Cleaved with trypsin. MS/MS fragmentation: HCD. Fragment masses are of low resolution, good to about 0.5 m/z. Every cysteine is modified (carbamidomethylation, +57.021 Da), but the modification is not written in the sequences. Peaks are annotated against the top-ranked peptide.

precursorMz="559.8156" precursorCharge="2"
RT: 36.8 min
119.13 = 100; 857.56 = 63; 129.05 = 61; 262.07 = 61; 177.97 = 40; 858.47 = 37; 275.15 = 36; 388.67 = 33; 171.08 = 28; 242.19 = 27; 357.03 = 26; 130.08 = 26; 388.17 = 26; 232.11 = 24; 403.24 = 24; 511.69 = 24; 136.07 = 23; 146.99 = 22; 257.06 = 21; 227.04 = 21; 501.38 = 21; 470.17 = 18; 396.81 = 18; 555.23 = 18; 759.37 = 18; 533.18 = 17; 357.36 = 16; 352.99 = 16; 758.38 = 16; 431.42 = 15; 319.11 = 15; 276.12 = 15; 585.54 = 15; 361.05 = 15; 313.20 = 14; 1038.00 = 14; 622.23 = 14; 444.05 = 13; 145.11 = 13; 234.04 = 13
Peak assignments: 146.99 -> y1, 275.15 -> y2, 388.17 -> y3, 501.38 -> y4, 758.38 -> y6, 857.56 -> y7, 262.07 -> b2, 361.05 -> b3, 129.05 -> y1-H2O, 234.04 -> a2, 858.47 -> y7 13C
Assignment: TCVEQILKK [0.99]
Mods: only the fixed ones
Monoisotopic mass: 1117.6165 Da
Error: +0.1 ppm
Bonds covered: 6 of 8